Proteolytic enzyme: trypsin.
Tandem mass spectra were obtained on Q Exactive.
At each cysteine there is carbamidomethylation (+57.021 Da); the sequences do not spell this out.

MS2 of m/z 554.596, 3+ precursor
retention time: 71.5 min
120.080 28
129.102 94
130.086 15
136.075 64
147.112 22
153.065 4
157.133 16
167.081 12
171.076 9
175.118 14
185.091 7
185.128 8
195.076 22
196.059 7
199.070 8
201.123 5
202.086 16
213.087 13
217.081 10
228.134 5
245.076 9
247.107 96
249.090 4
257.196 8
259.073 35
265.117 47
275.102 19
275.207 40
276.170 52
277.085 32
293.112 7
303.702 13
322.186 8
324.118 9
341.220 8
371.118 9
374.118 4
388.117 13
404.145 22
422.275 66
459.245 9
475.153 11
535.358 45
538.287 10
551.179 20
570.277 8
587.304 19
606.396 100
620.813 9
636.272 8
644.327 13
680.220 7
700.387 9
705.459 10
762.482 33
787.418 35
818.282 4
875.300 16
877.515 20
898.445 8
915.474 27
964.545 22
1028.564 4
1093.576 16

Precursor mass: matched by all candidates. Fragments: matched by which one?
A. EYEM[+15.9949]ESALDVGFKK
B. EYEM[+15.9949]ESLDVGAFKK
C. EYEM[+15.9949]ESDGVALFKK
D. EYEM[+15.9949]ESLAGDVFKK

C, sequence EYEM[+15.9949]ESDGVALFKK.

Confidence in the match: firm
Identified fragments: 147.112 y1, 275.207 y2, 422.275 y3, 535.358 y4, 606.396 y5, 303.702 y5++, 705.459 y6, 762.482 y7, 877.515 y8, 964.545 y9, 1093.576 y10, 620.813 y11++, 293.112 b2, 129.102 y1-H2O, 130.086 y1-NH3, 257.196 y2-H2O, 538.287 y10-H2O++, 275.102 b2-H2O, 404.145 b3-H2O, 551.179 b4-H2O, 680.220 b5-H2O, 265.117 a2, 157.133 int. AL-CO, 185.128 int. AL, 199.070 int. ES-H2O, 217.081 int. ES, 228.134 int. GVA, 249.090 int. EM[+15.9949]-CO, 259.073 int. EM[+15.9949]-H2O, 276.170 int. FK, 277.085 int. EM[+15.9949], 341.220 int. GVAL, 120.080 immonium F, 136.075 immonium Y